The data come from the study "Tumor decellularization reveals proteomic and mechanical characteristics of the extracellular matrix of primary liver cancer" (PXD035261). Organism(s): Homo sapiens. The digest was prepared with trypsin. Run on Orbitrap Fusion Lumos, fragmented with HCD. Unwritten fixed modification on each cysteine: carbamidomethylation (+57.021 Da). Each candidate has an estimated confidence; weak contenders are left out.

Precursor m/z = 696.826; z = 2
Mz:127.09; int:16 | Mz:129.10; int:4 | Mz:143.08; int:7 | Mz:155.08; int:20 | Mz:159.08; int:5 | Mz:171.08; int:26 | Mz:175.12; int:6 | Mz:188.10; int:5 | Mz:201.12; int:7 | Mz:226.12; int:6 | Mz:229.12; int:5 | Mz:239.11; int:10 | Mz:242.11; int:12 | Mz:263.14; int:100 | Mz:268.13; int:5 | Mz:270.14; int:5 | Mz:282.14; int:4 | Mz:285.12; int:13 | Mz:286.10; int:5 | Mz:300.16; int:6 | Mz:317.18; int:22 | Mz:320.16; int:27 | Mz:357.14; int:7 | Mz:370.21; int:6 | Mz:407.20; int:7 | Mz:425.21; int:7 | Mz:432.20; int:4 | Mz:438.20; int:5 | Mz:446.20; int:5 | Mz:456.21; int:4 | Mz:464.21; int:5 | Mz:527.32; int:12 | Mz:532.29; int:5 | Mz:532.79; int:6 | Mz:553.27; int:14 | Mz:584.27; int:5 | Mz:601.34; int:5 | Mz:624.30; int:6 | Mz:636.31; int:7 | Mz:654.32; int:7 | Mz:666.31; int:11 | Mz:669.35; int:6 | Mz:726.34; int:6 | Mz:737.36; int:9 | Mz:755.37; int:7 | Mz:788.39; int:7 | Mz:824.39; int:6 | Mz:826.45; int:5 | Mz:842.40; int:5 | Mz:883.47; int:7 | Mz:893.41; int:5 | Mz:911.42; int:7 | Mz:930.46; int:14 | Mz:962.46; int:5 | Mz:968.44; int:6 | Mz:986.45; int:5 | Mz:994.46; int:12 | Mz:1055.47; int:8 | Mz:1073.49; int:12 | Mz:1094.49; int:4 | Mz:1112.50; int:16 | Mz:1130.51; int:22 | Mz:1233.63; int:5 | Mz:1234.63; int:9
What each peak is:
* 263.14 = y2
* 320.16 = y3
* 464.21 = y5
* 968.44 = y10
* 239.11 = b2
* 425.21 = b4
* 553.27 = b5
* 654.32 = b6
* 755.37 = b7
* 842.40 = b8
* 986.45 = b10
* 1073.49 = b11
* 1130.51 = b12
* 446.20 = y5-H2O
* 407.20 = b4-H2O
* 636.31 = b6-H2O
* 737.36 = b7-H2O
* 824.39 = b8-H2O
* 911.42 = b9-H2O
* 456.21 = b9-H2O^2
* 1055.47 = b11-H2O
* 1112.50 = b12-H2O
* 127.09 = internal-GP-CO
* 155.08 = internal-GP
* 242.11 = internal-SGP
Interpretation: HTSVQTTSSGSGPF
Probability correct: 99%
Chemical formula: C58H89N17O23 | Calculated monoisotopic mass: 1391.6317 Da | Explained intensity: 54% | Bonds covered: 10 of 13 | Protein match: Fibronectin (FN1, P02751) | Taxon: Homo sapiens | Residues whose order the peaks leave open: H1-T2, S3-V4, P13-F14